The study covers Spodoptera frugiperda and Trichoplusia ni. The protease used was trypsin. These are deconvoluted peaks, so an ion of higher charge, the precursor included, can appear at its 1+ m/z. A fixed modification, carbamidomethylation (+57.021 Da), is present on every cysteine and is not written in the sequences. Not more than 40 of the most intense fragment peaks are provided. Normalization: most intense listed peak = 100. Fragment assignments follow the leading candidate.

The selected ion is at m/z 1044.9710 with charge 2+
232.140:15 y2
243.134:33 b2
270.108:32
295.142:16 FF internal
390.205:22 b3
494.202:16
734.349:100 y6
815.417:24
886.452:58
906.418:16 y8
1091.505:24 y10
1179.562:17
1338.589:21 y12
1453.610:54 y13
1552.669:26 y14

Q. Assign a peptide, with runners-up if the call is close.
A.
1. IEFFVDCSANATPEFEGR: 99%

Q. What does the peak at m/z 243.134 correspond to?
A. The ion at m/z 243.134 is b2, corresponding to the first 2 residues (IE), charge 1+.

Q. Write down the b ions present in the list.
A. b2 and b3.